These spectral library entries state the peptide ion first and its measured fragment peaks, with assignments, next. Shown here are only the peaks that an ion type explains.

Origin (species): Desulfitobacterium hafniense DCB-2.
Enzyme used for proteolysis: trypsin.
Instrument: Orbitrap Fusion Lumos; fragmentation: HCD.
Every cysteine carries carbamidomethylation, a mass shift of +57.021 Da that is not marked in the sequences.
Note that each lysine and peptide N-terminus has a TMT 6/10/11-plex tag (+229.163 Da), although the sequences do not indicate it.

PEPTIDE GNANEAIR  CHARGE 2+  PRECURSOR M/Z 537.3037
102.056	12% = Imm-E
157.135	9% = int. AI-CO
158.094	24% = y1-NH3+
175.120	99% = y1+
185.130	8% = int. AI
186.089	7% = int. NA
230.172	34% = whole tag
244.095	8% = int. NE
259.199	5% = a1+
271.179	19% = y2-NH3+
287.194	11% = b1+
288.206	9% = y2+
315.133	6% = int. ANE
342.217	6% = y3-NH3+
359.243	34% = y3+
373.242	5% = a2+
401.238	25% = b2+
429.177	4% = int. NANE
444.280	10% = a3+
472.276	28% = b3+
488.286	6% = y4+
528.298	4% = p-H2O++
528.790	10% = p-NH3++
558.325	9% = a4+
585.304	8% = y5-NH3+
586.320	58% = b4+
602.330	9% = y5+
673.368	11% = y6+
687.368	29% = a5+
698.337	5% = b5-NH3+
715.363	100% = b5+
758.404	17% = a6+
769.374	10% = b6-NH3+
786.400	84% = b6+
871.491	7% = a7+
899.486	9% = b7+
Match confidence: 99%

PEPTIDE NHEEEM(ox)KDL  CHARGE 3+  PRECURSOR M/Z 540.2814
102.056	39% = Imm-E
110.072	30% = Imm-H
230.172	84% = whole tag
241.084	11% = int. EE-H2O
241.141	47% = b2++
259.094	7% = int. EE
305.663	71% = b3++
316.220	10% = a1+
344.216	62% = b1+
361.180	6% = b4-H2O++
361.672	8% = b4-NH3++
370.185	63% = b4++
425.701	7% = b5-H2O++
434.707	27% = b5++
453.280	37% = a2+
464.249	10% = b2-NH3+
473.296	12% = int. KD
481.276	100% = b2+
582.323	6% = a3+
604.391	37% = y3+
610.319	23% = b3+
687.428	30% = y4-CH4SO+
739.362	13% = b4+
751.426	6% = y4+
816.471	26% = y5-CH4SO+
868.406	9% = b5+
945.515	15% = y6-CH4SO+
Match confidence: 98%